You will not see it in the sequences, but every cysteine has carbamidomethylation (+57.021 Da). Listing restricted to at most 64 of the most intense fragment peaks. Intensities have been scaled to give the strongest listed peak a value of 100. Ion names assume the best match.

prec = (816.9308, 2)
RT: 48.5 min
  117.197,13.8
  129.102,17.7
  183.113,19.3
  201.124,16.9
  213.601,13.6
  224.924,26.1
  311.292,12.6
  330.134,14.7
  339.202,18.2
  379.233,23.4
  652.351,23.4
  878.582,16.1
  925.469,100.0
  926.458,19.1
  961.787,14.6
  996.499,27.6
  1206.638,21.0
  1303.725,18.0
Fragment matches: 339.202 [y3 +PGR[Label:13C(6)15N(4)]], 925.469 [y9], 996.499 [y10 +A], 1206.638 [y12 +PI], 652.351 [y13^2 +P], 201.124 [b2 +VT], 183.113 [b2-H2O], 379.233 [int. PPIA]
Candidate sequences:
#1 VTEPPIAPESATTPGR[Label:13C(6)15N(4)] (confidence 90%)
Chemical formula: C64[13C]6H115N15[15N]4O25
Intensity explained: 60%
Backbone bonds with an ion: 6 of 15
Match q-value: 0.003
Neutral mass: 1631.847 Da
Order not fixed by the main ion series: V1-T2, P5-I6, P8-T13, P14-R16

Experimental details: The digesting enzyme was trypsin. MS instrument: Q Exactive Plus | fragmentation: HCD.